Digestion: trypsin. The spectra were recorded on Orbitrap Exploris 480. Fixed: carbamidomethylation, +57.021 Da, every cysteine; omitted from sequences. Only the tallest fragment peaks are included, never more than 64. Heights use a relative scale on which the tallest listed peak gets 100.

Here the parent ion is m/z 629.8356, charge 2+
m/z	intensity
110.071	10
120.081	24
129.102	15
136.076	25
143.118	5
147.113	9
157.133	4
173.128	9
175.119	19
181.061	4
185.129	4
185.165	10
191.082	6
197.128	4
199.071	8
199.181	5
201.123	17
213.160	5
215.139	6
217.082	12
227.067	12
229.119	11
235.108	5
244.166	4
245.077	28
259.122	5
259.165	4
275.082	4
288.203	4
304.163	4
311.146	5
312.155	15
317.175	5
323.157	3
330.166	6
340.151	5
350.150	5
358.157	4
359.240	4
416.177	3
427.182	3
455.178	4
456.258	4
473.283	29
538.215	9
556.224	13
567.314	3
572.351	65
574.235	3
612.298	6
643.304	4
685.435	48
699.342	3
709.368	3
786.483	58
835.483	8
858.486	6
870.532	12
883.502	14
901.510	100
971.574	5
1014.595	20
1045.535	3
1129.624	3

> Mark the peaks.
175.119 is y1, 288.203 is y2, 359.240 is y3, 473.283 is y4, 572.351 is y5, 685.435 is y6, 786.483 is y7, 901.510 is y8, 1014.595 is y9, 1129.624 is y10, 245.077 is b2, 358.157 is b3, 574.235 is b5, 456.258 is y4-NH3, 883.502 is y8-H2O, 227.067 is b2-H2O, 340.151 is b3-H2O, 455.178 is b4-H2O, 556.224 is b5-H2O, 217.082 is a2, 330.166 is a3, 157.133 is int AI-CO, 185.129 is int AI, 185.165 is int LV-CO, 197.128 is int TL-H2O, 201.123 is int DI-CO, 213.160 is int LV, 215.139 is int TL, 229.119 is int DI

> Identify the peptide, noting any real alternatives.
1. EDIDTLVNAIR | very strong